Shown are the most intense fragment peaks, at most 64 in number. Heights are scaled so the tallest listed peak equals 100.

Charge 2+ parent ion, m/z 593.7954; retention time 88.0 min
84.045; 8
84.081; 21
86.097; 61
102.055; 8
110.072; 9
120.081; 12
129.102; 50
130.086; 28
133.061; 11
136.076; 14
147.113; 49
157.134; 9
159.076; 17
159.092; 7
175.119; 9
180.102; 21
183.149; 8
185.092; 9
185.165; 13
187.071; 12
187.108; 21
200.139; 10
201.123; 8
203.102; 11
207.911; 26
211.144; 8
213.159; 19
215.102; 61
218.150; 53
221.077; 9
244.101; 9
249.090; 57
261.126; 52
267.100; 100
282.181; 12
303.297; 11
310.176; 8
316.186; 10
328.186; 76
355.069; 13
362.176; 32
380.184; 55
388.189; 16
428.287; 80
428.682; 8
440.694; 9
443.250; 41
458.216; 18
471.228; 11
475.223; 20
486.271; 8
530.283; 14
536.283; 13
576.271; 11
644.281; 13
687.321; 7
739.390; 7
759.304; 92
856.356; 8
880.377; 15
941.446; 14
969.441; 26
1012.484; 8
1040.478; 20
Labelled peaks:
y1 +K 147.11
y2 +A 218.15
y4 +PL 428.29
y7(2+) +WRD 443.25
y9(2+) +AD 536.28
b2 +DA 187.07
b5 +DWR 644.28
b6 +D 759.30
b7 +P 856.36
b7(2+) 428.68
b8 +L 969.44
b9 +A 1040.48
y1-18 129.10
y1-17 130.09
y2-18 200.14
y2-17 201.12
a2 159.08
a8 941.45
a9 1012.48
internal PLA 282.18
internal DWR 458.22
immonium K-17 84.08
immonium L/I 86.10
immonium W 159.09
ID: DADWRDPLAK (high)
PTMs: none | Calculated mass: 1185.5778 Da | Precursor mass error: -1.3 ppm | Matched intensity: 45% | Protein: Pre-mRNA-splicing factor CWC22 homolog (Cwc22, Q8C5N3) | Position in protein: 778-787 | Taxon: Mus musculus | Observed mass: 1185.576 Da | Order taken from the database: W4-R5

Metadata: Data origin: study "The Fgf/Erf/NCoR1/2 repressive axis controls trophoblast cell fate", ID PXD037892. Sample source (organism): Mus musculus. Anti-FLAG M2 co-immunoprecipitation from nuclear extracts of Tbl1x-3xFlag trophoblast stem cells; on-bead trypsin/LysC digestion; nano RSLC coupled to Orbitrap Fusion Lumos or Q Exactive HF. Peptides were produced with trypsin as the protease. Fragmented by HCD.